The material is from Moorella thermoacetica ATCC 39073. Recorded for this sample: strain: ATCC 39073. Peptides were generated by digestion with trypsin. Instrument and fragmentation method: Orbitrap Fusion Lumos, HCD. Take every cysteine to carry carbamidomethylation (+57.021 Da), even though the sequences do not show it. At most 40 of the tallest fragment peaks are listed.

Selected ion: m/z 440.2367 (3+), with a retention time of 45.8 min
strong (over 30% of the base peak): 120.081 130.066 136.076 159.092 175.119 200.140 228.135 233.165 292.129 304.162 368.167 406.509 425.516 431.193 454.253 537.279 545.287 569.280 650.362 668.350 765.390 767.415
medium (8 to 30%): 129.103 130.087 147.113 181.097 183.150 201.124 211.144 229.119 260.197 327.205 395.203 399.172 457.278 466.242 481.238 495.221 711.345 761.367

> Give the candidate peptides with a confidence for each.
FIYQVVDAAHR
Certainty: confident, 99%

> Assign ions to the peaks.
120.08: F immonium
136.08: Y immonium
233.17: a2
569.28: y5
175.12: y1
767.42: y7
668.35: y6
454.25: y4
327.21: int QVV

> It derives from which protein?
Phosphoenolpyruvate-protein phosphotransferase (Moth_0016, Q2RMI3), residues 484 to 494 (other genes whose proteins hold it: 2).

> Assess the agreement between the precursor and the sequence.
Calculation gives m/z 440.2349, hence an error of +4.0 ppm.

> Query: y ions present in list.
y1, y4, y5, y6 and y7.

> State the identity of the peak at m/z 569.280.
m/z 569.280: y5, the last 5 residues (DAAHR), charge 1+.